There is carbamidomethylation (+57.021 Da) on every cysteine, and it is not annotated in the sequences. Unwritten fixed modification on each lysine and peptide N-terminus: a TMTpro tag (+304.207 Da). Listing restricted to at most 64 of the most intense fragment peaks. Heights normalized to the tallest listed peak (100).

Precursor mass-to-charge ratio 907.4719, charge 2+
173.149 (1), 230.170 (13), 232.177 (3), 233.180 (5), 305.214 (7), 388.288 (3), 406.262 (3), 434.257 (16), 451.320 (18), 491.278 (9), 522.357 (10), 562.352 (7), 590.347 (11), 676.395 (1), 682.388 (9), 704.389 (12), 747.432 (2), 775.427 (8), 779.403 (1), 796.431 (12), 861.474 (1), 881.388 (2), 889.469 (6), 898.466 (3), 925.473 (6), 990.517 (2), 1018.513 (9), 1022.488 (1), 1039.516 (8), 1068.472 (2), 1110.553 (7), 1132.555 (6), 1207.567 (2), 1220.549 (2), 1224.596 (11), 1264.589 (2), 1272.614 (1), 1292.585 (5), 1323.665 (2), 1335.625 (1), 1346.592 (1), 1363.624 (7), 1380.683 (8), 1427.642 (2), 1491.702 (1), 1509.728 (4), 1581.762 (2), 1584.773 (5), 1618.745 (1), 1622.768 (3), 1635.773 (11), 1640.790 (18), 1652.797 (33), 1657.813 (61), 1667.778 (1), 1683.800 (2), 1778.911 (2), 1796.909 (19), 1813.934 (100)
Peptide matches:
* EGVNANENCAK (confidence 99%)
Modified residues: only the fixed ones
Molecular formula: C62[13C]14H126N18[15N]4O26S
Monoisotopic mass: 1812.9285 Da
Mass error: +0.4 ppm
Share of listed intensity explained: 62%
Cleavages seen: 10 of 10
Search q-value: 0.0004
Protein match: NADH dehydrogenase [ubiquinone] 1 beta subcomplex subunit 10 (NDUFB10, A0A9F2WFX8)
Protein positions: 117-127
Species: Python bivittatus
Order not shown by the fragments: none
Ion assignments:
  451.320 y1
  522.357 y2
  682.388 y3
  796.431 y4
  925.473 y5
  1039.516 y6
  1110.553 y7
  1224.596 y8
  1323.665 y9
  1380.683 y10
  434.257 b1
  491.278 b2
  590.347 b3
  704.389 b4
  775.427 b5
  889.469 b6
  1018.513 b7
  1132.555 b8
  1292.585 b9
  1363.624 b10
  779.403 y4-NH3
  1022.488 y6-NH3
  1207.567 y8-NH3
  1346.592 b10-NH3
  406.262 a1
  562.352 a3
  676.395 a4
  747.432 a5
  861.474 a6
  990.517 a7
  1264.589 a9
  1335.625 a10
  898.466 p-H2O++
  1813.934 p
  305.214 whole tag

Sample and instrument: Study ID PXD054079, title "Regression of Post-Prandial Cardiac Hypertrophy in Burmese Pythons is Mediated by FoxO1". Sampled organism(s): Python bivittatus. Conditions of this sample: material: heart ventricle tissue; mixed: pooled feeding timepoints (TMT multiplex). Peptides were produced with trypsin as the protease. Instrument used: Q Exactive HF-X. Fragments with a clear isotope pattern were recalculated as singly charged ions.